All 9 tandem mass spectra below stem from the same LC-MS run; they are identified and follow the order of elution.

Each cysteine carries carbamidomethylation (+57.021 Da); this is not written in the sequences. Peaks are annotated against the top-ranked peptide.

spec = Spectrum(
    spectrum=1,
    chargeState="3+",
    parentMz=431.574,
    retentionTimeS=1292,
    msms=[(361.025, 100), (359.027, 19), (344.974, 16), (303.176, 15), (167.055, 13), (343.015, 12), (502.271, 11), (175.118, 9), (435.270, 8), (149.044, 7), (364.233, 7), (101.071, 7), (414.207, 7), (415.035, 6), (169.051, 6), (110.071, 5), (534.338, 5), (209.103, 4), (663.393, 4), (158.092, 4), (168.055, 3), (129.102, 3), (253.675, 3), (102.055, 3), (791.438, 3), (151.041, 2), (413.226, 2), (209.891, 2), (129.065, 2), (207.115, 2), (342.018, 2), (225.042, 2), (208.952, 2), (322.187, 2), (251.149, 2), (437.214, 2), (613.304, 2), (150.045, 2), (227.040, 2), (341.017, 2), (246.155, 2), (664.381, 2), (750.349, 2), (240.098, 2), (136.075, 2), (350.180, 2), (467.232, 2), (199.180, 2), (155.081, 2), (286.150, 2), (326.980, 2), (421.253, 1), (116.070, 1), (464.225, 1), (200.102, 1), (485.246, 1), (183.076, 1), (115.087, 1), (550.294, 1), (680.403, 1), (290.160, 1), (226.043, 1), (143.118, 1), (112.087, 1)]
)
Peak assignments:
- 303.176: y(3)
- 502.271: y(5)
- 175.118: y(1)
- 435.270: b(4)
- 364.233: b(3)
- 101.071: Q immonium
- 414.207: y(4)-NH3
- 110.071: H immonium
- 534.338: b(5)
- 158.092: y(1)-NH3
- 102.055: E immonium
- 791.438: b(7)
- 413.226: y(4)-H2O
- 322.187: internal IHA
- 437.214: internal HAVE
- 613.304: y(6)-NH3
- 246.155: y(2)
- 199.180: a(2)
- 286.150: y(3)-NH3
- 421.253: internal IHAV
- 485.246: y(5)-NH3
- 112.087: R-NH3 immonium
Call: IIHAVEQAQGAR
Probability correct: 0.99
Alternatives: none found

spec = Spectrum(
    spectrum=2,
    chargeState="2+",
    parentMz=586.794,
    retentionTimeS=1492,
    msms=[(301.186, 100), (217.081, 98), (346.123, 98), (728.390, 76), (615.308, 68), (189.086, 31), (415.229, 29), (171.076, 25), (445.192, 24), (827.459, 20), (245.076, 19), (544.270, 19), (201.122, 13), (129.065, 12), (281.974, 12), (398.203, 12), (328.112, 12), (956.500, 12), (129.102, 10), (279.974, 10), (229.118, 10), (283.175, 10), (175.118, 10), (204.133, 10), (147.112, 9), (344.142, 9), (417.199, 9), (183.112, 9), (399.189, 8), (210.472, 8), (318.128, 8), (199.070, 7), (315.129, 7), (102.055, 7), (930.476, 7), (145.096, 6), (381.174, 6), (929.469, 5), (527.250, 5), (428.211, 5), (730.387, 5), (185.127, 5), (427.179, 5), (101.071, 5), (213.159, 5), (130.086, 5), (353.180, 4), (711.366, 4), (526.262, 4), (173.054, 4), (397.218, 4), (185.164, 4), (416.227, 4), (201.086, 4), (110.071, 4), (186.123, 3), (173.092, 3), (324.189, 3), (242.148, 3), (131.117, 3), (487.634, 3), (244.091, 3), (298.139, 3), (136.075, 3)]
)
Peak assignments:
- 301.186: y(3)
- 217.081: b(2)
- 346.123: b(3)
- 728.390: y(7)
- 615.308: y(6)
- 189.086: a(2)
- 415.229: y(4)
- 445.192: b(4)
- 827.459: y(8)
- 245.076: internal DE
- 544.270: y(5)
- 201.122: internal EV-CO
- 398.203: y(4)-NH3
- 328.112: b(3)-H2O
- 956.500: y(9)
- 129.102: y(1)-H2O
- 229.118: internal EV
- 283.175: y(3)-H2O
- 204.133: y(2)
- 147.112: y(1)
- 344.142: internal DEV
- 417.199: a(4)
- 318.128: a(3)
- 199.070: b(2)-H2O
- 315.129: internal AEN
- 102.055: E immonium
- 428.211: internal IAEN
- 185.127: internal IA
- 427.179: b(4)-H2O
- 213.159: internal VI
- 130.086: y(1)-NH3
- 711.366: y(7)-NH3
- 526.262: y(5)-H2O
- 397.218: y(4)-H2O
- 185.164: internal VI-CO
- 201.086: internal AE
- 186.123: y(2)-H2O
- 173.092: internal AE-CO
- 244.091: internal EN
Call: TDEVIAENPGK
Probability correct: 0.99
Alternatives: none found

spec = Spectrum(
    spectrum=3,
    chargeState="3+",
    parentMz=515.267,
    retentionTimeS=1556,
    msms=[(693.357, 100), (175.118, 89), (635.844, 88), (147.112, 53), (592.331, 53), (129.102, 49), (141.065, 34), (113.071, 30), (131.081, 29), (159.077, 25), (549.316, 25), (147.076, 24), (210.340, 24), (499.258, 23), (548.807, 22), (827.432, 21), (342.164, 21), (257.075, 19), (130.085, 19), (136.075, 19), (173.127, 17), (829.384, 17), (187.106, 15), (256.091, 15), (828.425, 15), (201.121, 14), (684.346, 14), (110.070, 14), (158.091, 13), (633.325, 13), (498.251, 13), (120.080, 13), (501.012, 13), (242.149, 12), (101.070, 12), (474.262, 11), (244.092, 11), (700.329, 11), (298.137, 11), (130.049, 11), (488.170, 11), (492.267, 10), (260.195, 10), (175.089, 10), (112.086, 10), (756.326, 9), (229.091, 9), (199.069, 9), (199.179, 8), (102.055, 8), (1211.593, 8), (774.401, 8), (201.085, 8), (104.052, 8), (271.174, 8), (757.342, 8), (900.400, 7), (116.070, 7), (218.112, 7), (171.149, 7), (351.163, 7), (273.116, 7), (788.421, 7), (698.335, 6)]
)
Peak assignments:
- 693.357: y(12)++
- 175.118: y(1)
- 635.844: y(11)++
- 592.331: y(10)++
- 141.065: b(2)-H2O
- 131.081: a(2)
- 159.077: b(2)
- 548.807: y(9)++
- 827.432: y(7)
- 173.127: internal SI-CO
- 256.091: b(3)-H2O
- 201.121: internal SI
- 684.346: y(12)-H2O++
- 158.091: y(1)-NH3
- 101.070: Q immonium
- 474.262: y(4)
- 700.329: b(7)-NH3
- 492.267: y(8)++
- 112.086: R-NH3 immonium
- 273.116: y(2)-NH3
Call: GTDSSIRPQQALDR
Probability correct: 0.99
Alternatives: none found

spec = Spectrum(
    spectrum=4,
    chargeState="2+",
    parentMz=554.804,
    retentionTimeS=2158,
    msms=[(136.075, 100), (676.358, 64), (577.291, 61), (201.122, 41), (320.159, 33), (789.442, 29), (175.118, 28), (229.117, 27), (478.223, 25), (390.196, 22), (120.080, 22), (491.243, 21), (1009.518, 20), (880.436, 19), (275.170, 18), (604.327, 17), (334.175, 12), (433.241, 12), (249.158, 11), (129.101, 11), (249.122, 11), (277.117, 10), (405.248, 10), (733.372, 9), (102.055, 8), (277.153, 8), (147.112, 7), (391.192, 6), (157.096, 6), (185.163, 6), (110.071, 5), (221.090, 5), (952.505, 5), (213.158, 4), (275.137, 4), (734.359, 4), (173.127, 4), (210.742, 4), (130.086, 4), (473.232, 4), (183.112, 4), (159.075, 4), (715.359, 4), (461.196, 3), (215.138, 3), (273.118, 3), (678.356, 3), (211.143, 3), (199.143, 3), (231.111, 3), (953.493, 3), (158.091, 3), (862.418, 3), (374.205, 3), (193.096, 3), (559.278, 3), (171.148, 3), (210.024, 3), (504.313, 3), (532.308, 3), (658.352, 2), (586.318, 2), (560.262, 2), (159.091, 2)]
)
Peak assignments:
- 136.075: Y immonium
- 676.358: y(6)
- 577.291: y(5)
- 320.159: b(3)
- 789.442: y(7)
- 175.118: y(1)
- 478.223: y(4)
- 1009.518: y(9)
- 334.175: internal GYL
- 433.241: b(4)
- 249.158: internal YL-CO
- 129.101: a(2)
- 405.248: a(4)
- 277.153: internal YL
- 391.192: y(3)
- 157.096: b(2)
- 185.163: internal LV-CO
- 221.090: internal GY
- 952.505: y(8)
- 213.158: internal LV
- 461.196: y(4)-NH3
- 273.118: y(2)-NH3
- 199.143: internal VV
- 158.091: y(1)-NH3
- 193.096: internal GY-CO
- 559.278: y(5)-H2O
- 171.148: internal VV-CO
- 504.313: a(5)
- 532.308: b(5)
- 658.352: y(6)-H2O
- 560.262: y(5)-NH3
Call: VGYLVVSTDR
Probability correct: 0.99
Alternatives: none found

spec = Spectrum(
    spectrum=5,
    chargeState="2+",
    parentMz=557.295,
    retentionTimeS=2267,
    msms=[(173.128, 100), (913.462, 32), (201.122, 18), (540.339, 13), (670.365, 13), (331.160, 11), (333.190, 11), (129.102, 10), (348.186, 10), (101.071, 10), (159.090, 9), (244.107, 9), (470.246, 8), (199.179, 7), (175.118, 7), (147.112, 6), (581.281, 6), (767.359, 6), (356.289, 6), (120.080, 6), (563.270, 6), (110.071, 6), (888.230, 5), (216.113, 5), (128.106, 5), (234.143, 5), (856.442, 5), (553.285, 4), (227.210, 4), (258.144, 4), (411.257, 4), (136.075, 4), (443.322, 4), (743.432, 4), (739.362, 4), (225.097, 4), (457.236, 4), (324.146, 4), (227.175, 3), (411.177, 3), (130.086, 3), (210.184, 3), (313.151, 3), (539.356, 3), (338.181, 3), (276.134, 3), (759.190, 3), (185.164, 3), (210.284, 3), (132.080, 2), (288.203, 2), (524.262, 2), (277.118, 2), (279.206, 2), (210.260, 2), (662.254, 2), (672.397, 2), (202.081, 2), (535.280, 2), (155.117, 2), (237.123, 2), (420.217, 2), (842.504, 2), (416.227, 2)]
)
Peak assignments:
- 173.128: a(2)
- 913.462: y(7)
- 201.122: b(2)
- 670.365: y(5)
- 333.190: y(2)
- 129.102: y(1)-H2O
- 159.090: W immonium
- 244.107: internal GW
- 470.246: y(3)
- 147.112: y(1)
- 110.071: H immonium
- 216.113: internal GW-CO
- 856.442: y(6)
- 258.144: b(3)
- 225.097: internal SH
- 457.236: y(7)++
- 324.146: internal HW
- 411.177: internal SHW
- 130.086: y(1)-NH3
- 338.181: internal ISH
- 524.262: internal WISH
Call: TVGWISHWK
Probability correct: 0.99
Alternatives: none found

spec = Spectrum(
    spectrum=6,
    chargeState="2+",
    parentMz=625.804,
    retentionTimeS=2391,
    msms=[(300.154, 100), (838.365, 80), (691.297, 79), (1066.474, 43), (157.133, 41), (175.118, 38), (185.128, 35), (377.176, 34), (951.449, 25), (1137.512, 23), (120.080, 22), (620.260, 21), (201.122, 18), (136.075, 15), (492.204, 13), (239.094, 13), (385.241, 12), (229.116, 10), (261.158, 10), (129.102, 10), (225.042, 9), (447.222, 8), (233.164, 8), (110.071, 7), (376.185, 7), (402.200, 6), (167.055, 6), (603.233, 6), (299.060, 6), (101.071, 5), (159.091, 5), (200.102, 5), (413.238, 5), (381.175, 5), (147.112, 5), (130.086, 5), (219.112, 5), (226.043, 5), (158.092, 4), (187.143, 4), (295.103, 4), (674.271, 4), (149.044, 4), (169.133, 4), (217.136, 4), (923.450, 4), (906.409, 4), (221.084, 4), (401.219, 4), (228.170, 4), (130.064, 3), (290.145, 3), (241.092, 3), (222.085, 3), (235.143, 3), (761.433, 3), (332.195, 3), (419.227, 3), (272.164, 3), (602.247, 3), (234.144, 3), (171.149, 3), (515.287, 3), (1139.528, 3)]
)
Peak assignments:
- 300.154: b(3)
- 838.365: y(7)
- 691.297: y(6)
- 1066.474: y(9)
- 157.133: a(2)
- 175.118: y(1)
- 185.128: b(2)
- 377.176: y(3)
- 951.449: y(8)
- 1137.512: y(10)
- 120.080: F immonium
- 620.260: y(5)
- 201.122: internal DL-CO
- 492.204: y(4)
- 385.241: a(4)
- 229.116: internal DL
- 261.158: internal LF
- 447.222: internal ADLF
- 233.164: internal LF-CO
- 376.185: internal DLF
- 603.233: y(5)-NH3
- 101.071: Q immonium
- 200.102: internal AQ
- 413.238: b(4)
- 219.112: internal FA
- 158.092: y(1)-NH3
- 674.271: y(6)-NH3
- 290.145: y(2)
- 332.195: internal LFA
- 602.247: y(5)-H2O
Call: IADLFAQDSDR
Probability correct: 0.99
Alternatives: none found

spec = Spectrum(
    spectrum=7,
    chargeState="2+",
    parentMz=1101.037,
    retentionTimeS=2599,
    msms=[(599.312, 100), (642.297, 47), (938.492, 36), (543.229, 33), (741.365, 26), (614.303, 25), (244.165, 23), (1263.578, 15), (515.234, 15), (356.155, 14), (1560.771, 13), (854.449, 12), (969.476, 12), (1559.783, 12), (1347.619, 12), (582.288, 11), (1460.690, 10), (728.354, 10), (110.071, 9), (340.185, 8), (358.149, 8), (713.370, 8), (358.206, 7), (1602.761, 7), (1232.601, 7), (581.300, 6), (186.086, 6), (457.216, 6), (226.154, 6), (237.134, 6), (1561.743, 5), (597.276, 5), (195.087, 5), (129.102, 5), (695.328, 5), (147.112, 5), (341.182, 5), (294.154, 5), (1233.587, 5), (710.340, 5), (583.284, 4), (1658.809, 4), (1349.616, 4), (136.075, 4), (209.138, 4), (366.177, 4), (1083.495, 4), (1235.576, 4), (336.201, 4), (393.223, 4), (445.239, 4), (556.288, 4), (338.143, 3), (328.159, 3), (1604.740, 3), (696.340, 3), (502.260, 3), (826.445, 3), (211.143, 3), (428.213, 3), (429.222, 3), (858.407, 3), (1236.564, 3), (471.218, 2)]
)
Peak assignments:
- 599.312: y(6)
- 642.297: b(6)
- 938.492: y(9)
- 543.229: b(5)
- 741.365: b(7)
- 614.303: a(6)
- 244.165: y(2)
- 1263.578: b(11)
- 515.234: a(5)
- 356.155: internal PGSN
- 854.449: b(8)
- 969.476: b(9)
- 1559.783: y(14)
- 1347.619: y(12)
- 582.288: y(6)-NH3
- 728.354: y(7)
- 110.071: H immonium
- 340.185: internal PLE
- 358.149: internal YGH
- 713.370: a(7)
- 358.206: y(3)
- 1602.761: b(14)
- 1232.601: y(11)
- 581.300: y(6)-H2O
- 186.086: b(2)
- 457.216: internal YGHV
- 226.154: y(2)-H2O
- 237.134: internal HV
- 195.087: internal GH
- 129.102: y(1)-H2O
- 147.112: y(1)
- 341.182: y(3)-NH3
- 294.154: internal GHV
- 710.340: y(7)-H2O
- 136.075: Y immonium
- 209.138: internal HV-CO
- 1083.495: b(10)-NH3
- 1235.576: a(11)
- 336.201: internal HVV
- 393.223: internal GHVV
- 445.239: y(4)
- 502.260: y(5)
- 211.143: internal PL
- 428.213: y(4)-NH3
Call: GQYGHVVIDMYPLEPGSNPK
Probability correct: 0.99
Alternatives: none found

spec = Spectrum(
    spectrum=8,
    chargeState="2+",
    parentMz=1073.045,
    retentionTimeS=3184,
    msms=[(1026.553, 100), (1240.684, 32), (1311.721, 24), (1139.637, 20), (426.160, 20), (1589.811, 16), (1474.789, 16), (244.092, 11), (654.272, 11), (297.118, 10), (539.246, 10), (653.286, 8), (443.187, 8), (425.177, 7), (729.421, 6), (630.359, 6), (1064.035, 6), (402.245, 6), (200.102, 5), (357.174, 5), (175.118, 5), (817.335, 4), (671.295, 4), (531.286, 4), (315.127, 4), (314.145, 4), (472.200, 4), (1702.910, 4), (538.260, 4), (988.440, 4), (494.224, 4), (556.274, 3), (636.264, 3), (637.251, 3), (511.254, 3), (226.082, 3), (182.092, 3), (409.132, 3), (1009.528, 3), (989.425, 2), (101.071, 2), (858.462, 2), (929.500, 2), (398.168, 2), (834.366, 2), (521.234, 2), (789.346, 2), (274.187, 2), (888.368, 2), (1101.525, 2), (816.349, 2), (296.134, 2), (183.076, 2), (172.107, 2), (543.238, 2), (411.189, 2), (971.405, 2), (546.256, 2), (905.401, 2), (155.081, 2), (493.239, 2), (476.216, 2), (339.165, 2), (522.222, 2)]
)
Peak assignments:
- 1026.553: y(9)
- 1240.684: y(11)
- 1311.721: y(12)
- 1139.637: y(10)
- 426.160: b(4)-NH3
- 1589.811: y(14)
- 1474.789: y(13)
- 244.092: internal NE
- 654.272: b(6)-NH3
- 297.118: b(3)-NH3
- 539.246: b(5)-NH3
- 653.286: b(6)-H2O
- 443.187: b(4)
- 425.177: b(4)-H2O
- 729.421: y(6)
- 630.359: y(5)
- 1064.035: precursor-H2O++
- 402.245: y(3)
- 200.102: b(2)
- 357.174: internal NEL
- 175.118: y(1)
- 817.335: b(7)-NH3
- 671.295: b(6)
- 531.286: y(4)
- 315.127: internal ANE
- 314.145: b(3)
- 472.200: internal NELD
- 1702.910: y(15)
- 538.260: b(5)-H2O
- 988.440: b(9)-H2O
- 556.274: b(5)
- 226.082: internal NE-H2O
- 182.092: b(2)-H2O
- 1009.528: y(9)-NH3
- 989.425: b(9)-NH3
- 101.071: a(1)
- 858.462: y(7)
- 929.500: y(8)
- 834.366: b(7)
- 274.187: y(2)
- 888.368: b(8)-NH3
- 1101.525: b(10)-H2O
- 816.349: b(7)-H2O
- 296.134: b(3)-H2O
- 183.076: b(2)-NH3
- 172.107: a(2)
- 905.401: b(8)
- 339.165: internal NEL-H2O
Call: QANELDYATLPAEVVEQVR
Probability correct: 0.99
Alternatives: none found

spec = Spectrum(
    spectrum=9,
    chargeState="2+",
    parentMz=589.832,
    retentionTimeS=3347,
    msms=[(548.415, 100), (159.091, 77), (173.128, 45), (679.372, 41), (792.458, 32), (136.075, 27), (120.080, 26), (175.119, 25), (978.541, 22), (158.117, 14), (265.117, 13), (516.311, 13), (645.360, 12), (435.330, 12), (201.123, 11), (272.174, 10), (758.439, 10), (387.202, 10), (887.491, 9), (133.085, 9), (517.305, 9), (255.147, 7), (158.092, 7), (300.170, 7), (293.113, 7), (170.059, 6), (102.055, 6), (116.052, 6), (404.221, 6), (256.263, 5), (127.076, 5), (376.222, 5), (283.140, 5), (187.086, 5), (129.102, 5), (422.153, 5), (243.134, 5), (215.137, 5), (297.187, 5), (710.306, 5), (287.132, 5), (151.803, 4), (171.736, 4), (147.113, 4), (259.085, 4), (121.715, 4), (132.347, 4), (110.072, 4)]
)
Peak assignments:
- 159.091: W immonium
- 173.128: a(2)
- 679.372: y(5)
- 792.458: y(6)
- 136.075: Y immonium
- 175.119: y(1)
- 978.541: y(7)
- 516.311: y(4)
- 201.123: b(2)
- 272.174: internal LW-CO
- 387.202: b(3)
- 158.092: y(1)-NH3
- 300.170: internal LW
- 102.055: E immonium
- 376.222: internal YLV
- 287.132: y(2)-NH3
Call: SLWLYLVER
Probability correct: 0.99
Alternatives: none found

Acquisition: Digestion enzyme: trypsin. The data come from Q Exactive HF-X.